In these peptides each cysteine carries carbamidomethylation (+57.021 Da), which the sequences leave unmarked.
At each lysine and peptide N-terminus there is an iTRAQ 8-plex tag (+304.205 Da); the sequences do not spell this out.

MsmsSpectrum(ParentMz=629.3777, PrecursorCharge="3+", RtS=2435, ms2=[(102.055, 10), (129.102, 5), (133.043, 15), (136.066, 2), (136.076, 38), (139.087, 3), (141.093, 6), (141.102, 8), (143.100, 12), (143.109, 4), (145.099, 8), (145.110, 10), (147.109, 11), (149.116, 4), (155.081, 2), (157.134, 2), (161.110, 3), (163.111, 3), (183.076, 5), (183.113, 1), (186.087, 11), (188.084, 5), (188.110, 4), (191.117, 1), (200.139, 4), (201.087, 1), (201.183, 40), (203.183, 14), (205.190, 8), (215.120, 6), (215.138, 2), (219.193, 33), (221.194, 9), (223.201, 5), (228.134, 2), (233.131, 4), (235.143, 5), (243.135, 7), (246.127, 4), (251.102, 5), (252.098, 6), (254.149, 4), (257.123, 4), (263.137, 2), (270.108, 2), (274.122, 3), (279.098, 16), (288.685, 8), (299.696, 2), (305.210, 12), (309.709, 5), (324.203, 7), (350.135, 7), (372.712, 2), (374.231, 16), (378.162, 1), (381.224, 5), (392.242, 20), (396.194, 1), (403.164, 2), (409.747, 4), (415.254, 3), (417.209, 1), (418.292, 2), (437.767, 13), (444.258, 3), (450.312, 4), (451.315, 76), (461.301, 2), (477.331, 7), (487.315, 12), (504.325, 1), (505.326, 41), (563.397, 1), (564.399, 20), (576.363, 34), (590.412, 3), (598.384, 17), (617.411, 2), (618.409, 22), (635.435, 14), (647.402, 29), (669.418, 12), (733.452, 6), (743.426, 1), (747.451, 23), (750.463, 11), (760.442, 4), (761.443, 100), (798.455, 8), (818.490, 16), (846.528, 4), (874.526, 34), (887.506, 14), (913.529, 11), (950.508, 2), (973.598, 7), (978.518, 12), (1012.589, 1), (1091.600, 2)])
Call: SLAANIVYDALK (high, 99%)
Modified residues: only the fixed ones; Molecular formula: C72[13C]14H144N20[15N]2O24; Precursor mass error: -1.1 ppm; Share of listed intensity explained: 55%; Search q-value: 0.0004; Protein: Small ribosomal subunit protein uS7 (rpsG, B0JSE2); Position in protein: 37-48; Order not shown by the fragments: none
Peak assignments: 451.315 (y1 +K), 564.399 (y2 +L), 635.435 (y3 +A), 750.463 (y4 +D), 913.529 (y5 +Y), 1012.589 (y6 +V), 392.242 (b1 +S), 505.326 (b2 +L), 576.363 (b3 +A), 647.402 (b4 +A), 761.443 (b5 +N), 874.526 (b6 +I), 973.598 (b7 +V), 618.409 (y3-NH3), 309.709 (y3-NH3²⁺), 487.315 (b2-H2O), 743.426 (b5-H2O), 477.331 (a2), 733.452 (a5), 846.528 (a6), 186.087 (internal AN), 200.139 (internal NI-CO), 228.134 (internal NI), 235.143 (internal VY-CO), 251.102 (internal YD-CO), 257.123 (internal AAN), 263.137 (internal VY), 279.098 (internal YD), 350.135 (internal YDA), 378.162 (internal VYD), 136.076 (Imm-Y), 305.210 (tag ion)

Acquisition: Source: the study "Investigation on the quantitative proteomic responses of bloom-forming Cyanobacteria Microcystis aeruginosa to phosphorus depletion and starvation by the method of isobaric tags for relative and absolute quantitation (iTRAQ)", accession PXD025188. Sample origin: Microcystis aeruginosa. Experimental condition: strain: FACHB-905; material: cells; medium: BG-11 with varied phosphorus; time: 7 days; mixed conditions: phosphorus 5.4 mg/L (2 replicates), 0.054 mg/L (3 replicates), 0 mg/L (3 replicates); fraction: SCX fraction 5. Cleaved with trypsin. Measured on Q Exactive HF (HCD).